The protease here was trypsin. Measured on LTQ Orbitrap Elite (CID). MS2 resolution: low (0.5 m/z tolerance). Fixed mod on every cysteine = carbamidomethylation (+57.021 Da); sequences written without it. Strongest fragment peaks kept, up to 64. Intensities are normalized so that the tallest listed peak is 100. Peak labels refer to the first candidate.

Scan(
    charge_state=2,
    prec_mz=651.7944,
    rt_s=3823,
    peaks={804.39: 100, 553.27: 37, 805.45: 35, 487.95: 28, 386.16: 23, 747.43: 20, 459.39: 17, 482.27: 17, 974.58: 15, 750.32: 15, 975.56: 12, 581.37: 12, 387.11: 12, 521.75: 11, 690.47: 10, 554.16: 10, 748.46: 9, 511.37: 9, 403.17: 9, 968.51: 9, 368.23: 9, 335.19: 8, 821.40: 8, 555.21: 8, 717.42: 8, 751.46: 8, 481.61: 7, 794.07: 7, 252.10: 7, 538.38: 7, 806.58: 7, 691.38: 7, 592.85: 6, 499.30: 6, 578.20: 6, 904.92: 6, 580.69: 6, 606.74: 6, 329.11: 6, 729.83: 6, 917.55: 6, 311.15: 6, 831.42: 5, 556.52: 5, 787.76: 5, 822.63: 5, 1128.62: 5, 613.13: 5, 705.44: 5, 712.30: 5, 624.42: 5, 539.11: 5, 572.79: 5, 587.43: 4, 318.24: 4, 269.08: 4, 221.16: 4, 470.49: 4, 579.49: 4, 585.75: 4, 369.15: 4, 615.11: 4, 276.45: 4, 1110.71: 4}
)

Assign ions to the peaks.
335.19 (y2+), 553.27 (y4+), 690.47 (y5+), 747.43 (y6+), 804.39 (y7+), 403.17 (y7++), 917.55 (y8+), 459.39 (y8++), 974.58 (y9+), 487.95 (y9++), 329.11 (b2+), 386.16 (b3+), 499.30 (b4+), 750.32 (b7+), 821.40 (b8+), 968.51 (b9+), 1128.62 (b10+), 318.24 (y2-NH3+), 311.15 (b2-H2O+), 368.23 (b3-H2O+), 538.38 (b5-H2O+), 482.27 (y3+ or b4-NH3+), 554.16 (y4+ M+1), 748.46 (y6+ M+1), 751.46 (b7+ M+1), 805.45 (y7+ M+1)

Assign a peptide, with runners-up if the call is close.
#1 [+27.9949]-NWGLGGHAFCR (0.90)

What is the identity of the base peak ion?
The peak at m/z 804.39 is the ion y7+, which here means the last 7 residues (GGHAFCR), charge 1+.

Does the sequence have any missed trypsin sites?
No.

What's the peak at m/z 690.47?
The peak at m/z 690.47 comes from y5+, that is, the last 5 residues (HAFCR), charge 1+.

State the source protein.
Coagulation factor XII (F12, P00748), residues 257 to 267.